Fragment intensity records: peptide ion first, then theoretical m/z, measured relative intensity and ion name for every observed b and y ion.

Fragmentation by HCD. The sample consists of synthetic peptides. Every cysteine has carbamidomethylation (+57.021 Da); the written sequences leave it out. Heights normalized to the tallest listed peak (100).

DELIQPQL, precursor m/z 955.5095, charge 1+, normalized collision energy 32
> 245.077 (95.0) b2
> 260.160 (21.0) y2
> 357.213 (100.0) y3
> 358.161 (92.0) b3
> 471.245 (11.0) b4
> 485.272 (3.0) y4

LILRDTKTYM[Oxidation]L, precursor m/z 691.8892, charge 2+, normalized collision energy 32
> 227.175 (30.8) b2
> 279.137 (59.0) y2
> 442.201 (15.4) y3
> 471.293 (17.9) b8(2+)
> 543.248 (7.7) y4
> 552.824 (30.8) b9(2+)
> 611.388 (33.3) b5
> 626.342 (25.6) b10(2+)
> 635.347 (100.0) y10(2+)
> 671.343 (5.1) y5
> 712.435 (10.3) b6
> 772.391 (10.3) y6
> 840.530 (79.5) b7
> 941.578 (33.3) b8
> 1104.641 (51.3) b9
> 1156.603 (5.1) y9

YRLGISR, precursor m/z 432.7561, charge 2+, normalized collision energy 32
> 175.119 (11.0) y1
> 262.151 (2.0) y2
> 320.172 (5.0) b2
> 351.224 (3.0) y6(2+)
> 432.257 (13.0) y4
> 433.256 (100.0) b3
> 490.277 (3.0) b4
> 545.341 (25.0) y5
> 603.361 (8.0) b5
> 690.393 (4.0) b6

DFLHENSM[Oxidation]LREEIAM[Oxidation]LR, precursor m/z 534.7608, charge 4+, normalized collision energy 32
> 175.119 (20.5) y1
> 253.641 (13.6) y4(2+)
> 257.126 (2.3) b4(2+)
> 263.103 (28.4) b2
> 288.203 (27.3) y2
> 310.183 (2.3) y5(2+)
> 422.185 (2.3) b7(2+)
> 435.238 (54.5) y3
> 506.276 (100.0) y4
> 517.277 (15.9) y8(2+)
> 573.819 (45.5) y9(2+)
> 587.619 (72.7) y14(3+)
> 625.313 (72.7) y15(3+)
> 630.296 (4.5) b10(2+)
> 642.288 (10.2) b5
> 647.336 (23.9) y10(2+)
> 690.852 (14.8) y11(2+)
> 694.817 (5.7) b11(2+)
> 747.874 (13.6) y12(2+)
> 756.331 (10.2) b6
> 759.338 (89.8) b12(2+)
> 812.395 (52.3) y13(2+)
> 815.880 (13.6) b13(2+)
> 843.363 (4.5) b7
> 851.399 (4.5) b14(2+)
> 880.925 (4.5) y14(2+)

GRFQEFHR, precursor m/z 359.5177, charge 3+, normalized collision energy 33
> 156.593 (22.0) y2(2+)
> 175.119 (100.0) y1
> 214.130 (55.0) b2
> 230.127 (9.0) y3(2+)
> 312.178 (92.0) y2
> 361.198 (35.0) b3
> 459.246 (44.0) y3
> 489.257 (39.0) b4
> 588.289 (16.0) y4
> 618.299 (21.0) b5

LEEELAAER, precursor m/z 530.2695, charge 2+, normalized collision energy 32
> 175.119 (13.0) y1
> 243.134 (48.0) b2
> 280.164 (2.0) y5(2+)
> 304.162 (8.0) y2
> 372.177 (9.0) b3
> 375.199 (18.0) y3
> 446.236 (40.0) y4
> 501.219 (4.0) b4
> 559.320 (33.0) y5
> 688.362 (34.0) y6
> 756.377 (2.0) b7
> 817.405 (100.0) y7
> 946.448 (28.0) y8